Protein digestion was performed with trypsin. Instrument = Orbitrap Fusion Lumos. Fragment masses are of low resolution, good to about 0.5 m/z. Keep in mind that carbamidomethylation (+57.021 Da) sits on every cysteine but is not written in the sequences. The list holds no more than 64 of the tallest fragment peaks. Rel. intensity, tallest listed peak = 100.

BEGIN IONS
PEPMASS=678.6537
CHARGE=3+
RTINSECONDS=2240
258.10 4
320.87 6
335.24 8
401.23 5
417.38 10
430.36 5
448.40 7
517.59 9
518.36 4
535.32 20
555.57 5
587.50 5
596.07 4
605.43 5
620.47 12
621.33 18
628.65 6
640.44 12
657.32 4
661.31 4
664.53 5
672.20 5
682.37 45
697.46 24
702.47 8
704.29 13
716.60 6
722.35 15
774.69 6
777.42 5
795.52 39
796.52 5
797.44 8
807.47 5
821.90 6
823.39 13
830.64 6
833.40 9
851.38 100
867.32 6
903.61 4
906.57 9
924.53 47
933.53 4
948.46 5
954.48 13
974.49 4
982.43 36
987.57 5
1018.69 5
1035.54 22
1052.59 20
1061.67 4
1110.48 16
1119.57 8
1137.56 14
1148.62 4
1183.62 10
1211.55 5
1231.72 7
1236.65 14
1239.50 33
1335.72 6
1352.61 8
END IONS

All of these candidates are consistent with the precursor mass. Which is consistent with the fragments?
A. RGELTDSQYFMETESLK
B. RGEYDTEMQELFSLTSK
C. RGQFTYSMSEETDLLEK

RGEYDTEMQELFSLTSK, candidate B.

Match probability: 0.99
Peak assignments: y3 (335.24), y4 (448.40), y5 (535.32), y6 (682.37), y7 (795.52), y8 (924.53), y9 (1052.59), y10 (1183.62), b5 (621.33), b6 (722.35), b7 (851.38), b8 (982.43), b9 (1110.48), b10 (1239.50), b10++ (620.47), b11 (1352.61), y4-H2O (430.36), y7-H2O (777.42), y9-NH3 (1035.54), b6-H2O (704.29), b7-H2O (833.40), b7-H2O++ (417.38), a7 (823.39), y7 13C (796.52)